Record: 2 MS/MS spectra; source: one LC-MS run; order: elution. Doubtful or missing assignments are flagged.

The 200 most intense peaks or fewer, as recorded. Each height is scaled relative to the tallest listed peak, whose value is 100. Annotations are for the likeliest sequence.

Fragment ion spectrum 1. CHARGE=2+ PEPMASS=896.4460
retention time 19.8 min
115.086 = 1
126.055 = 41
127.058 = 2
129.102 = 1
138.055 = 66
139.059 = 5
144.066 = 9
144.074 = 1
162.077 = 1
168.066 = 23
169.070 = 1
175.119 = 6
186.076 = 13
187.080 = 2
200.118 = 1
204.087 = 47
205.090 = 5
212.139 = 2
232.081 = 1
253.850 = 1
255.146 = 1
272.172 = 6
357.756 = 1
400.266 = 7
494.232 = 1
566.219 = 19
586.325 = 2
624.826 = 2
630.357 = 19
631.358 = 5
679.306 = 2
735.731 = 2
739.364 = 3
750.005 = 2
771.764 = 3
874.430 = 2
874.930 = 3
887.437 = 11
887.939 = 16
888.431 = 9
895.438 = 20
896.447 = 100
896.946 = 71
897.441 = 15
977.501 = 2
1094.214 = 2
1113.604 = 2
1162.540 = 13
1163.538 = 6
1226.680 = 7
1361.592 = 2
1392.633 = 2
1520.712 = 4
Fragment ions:
175.119  y1 +R
272.172  y2 +P
400.266  y3 +K
630.357  y5 +TE
1113.604  y10
1226.680  y11 +L
566.219  b5
679.306  b6 +L
1162.540  b11
1392.633  b13 +TE
1520.712  b14 +K
255.146  y2-NH3
887.437  prec-H2O^2+
887.939  prec-NH3^2+
896.447  prec^2+
631.358  y5 isotope
896.946  prec^2+ isotope
897.441  prec^2+ 2nd isotope
1163.538  b11 isotope
Likeliest peptide: KGENDLPGLTDTEKPR + a sodium ion in place of a proton (+21.982 Da) (site open) - uncertain

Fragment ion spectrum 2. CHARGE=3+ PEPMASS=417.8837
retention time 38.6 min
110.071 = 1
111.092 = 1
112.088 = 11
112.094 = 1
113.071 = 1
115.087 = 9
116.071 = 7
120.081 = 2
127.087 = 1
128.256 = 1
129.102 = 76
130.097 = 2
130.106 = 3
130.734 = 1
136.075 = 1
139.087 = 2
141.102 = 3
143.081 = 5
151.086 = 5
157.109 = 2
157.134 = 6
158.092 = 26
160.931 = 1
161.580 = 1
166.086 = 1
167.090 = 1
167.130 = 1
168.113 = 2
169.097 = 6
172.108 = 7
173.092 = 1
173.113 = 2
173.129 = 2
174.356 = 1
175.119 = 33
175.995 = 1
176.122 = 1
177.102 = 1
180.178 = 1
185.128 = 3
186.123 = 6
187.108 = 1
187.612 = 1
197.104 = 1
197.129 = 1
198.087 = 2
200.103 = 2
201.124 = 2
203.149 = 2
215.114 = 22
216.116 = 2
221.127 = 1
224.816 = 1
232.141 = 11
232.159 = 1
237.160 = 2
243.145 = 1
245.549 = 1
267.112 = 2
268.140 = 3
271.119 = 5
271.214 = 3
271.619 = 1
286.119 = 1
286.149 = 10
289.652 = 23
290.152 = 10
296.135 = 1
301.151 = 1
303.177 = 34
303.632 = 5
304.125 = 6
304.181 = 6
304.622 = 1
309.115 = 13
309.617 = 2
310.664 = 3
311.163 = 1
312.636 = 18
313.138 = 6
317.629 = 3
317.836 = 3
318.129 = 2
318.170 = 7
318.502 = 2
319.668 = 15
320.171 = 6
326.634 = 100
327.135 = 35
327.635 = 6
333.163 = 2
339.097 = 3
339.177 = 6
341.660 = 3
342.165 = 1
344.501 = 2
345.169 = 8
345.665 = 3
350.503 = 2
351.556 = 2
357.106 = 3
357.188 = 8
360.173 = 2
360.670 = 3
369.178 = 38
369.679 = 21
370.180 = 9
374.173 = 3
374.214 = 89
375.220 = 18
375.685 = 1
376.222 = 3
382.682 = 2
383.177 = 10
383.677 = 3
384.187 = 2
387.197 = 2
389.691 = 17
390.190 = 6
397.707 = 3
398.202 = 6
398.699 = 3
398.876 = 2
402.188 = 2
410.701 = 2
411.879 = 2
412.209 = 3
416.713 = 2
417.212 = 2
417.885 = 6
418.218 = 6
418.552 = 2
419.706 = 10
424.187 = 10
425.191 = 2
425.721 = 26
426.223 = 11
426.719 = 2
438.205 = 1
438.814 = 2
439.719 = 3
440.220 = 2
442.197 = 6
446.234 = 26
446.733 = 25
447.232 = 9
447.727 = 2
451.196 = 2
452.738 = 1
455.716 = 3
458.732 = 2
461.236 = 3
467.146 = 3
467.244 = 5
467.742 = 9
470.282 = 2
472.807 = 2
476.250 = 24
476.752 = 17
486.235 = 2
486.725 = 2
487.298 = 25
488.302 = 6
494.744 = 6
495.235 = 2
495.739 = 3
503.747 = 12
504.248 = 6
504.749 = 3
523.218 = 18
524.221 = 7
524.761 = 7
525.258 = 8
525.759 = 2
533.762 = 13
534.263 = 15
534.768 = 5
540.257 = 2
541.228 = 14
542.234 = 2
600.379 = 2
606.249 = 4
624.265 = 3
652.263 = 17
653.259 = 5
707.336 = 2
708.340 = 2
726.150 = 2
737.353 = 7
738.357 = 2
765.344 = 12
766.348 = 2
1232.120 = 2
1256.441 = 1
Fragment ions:
175.119  y1 +R
232.141  y2 +G
303.177  y3 +A
374.214  y4 +A
187.612  y4^2+
487.298  y5 +I
600.379  y6 +L
384.187  y7^2+ +E(+37.95)
419.706  y8^2+ +A
476.250  y9^2+ +L
317.836  y9^3+
533.762  y10^2+ +D
398.876  y11^3+ +K
186.123  b2 +GK
301.151  b3 +D
652.263  b6 +LAE(+37.95)
326.634  b6^2+
765.344  b7 +L
383.177  b7^2+
439.719  b8^2+ +I
157.109  y1-H2O
158.092  y1-NH3
215.114  y2-NH3
286.149  y3-NH3
357.188  y4-NH3
410.701  y8-H2O^2+
467.244  y9-H2O^2+
524.761  y10-H2O^2+
168.113  b2-H2O
169.097  b2-NH3
317.629  b6-H2O^2+
374.173  b7-H2O^2+
624.265  a6
737.353  a7
411.879  prec-H2O^3+
412.209  prec-NH3^3+
417.885  prec^3+
115.087  int(AA-CO)
143.081  int(AA)
157.134  int(LA-CO)
185.128  int(LA)
200.103  int(AAG)
467.146  int(DLAE(+37.95))
112.088  imm(R-NH3)
176.122  y1 isotope
216.116  y2-NH3 isotope
304.181  y3 isotope
318.129  b6-H2O^2+ isotope
327.135  b6^2+ isotope
327.635  b6^2+ 2nd isotope
375.220  y4 isotope
376.222  y4 2nd isotope
383.677  b7^2+ isotope
418.218  prec^3+ isotope
418.552  prec^3+ 2nd isotope
440.220  b8^2+ isotope
476.752  y9^2+ isotope
488.302  y5 isotope
534.263  y10^2+ isotope
534.768  y10^2+ 2nd isotope
738.357  a7 isotope
766.348  b7 isotope
Likeliest peptide: GKDLAELIAAGR with a calcium ion in place of two protons (+37.947 Da) (unlocalised) - probable

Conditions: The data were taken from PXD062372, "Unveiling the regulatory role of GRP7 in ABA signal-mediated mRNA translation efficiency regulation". The sample originates from Arabidopsis thaliana. Anti-FLAG immunoprecipitation from three-day-old seedlings; elution in SDS buffer, Coomassie gel, in-gel DTT reduction, iodoacetamide alkylation, trypsin digestion, acetonitrile peptide extraction; nanoLC-MS/MS on Q Exactive. The sample: material: seedlings, 3 days old; strain: Col-0; genotype: pACTIN2::FLAG-eL18y transgenic; extract: anti-FLAG immunoprecipitate; method: in-gel digest, nanoLC-MS/MS Q Exactive. Peptides were generated by digestion with trypsin. Note that fragmentation was by HCD.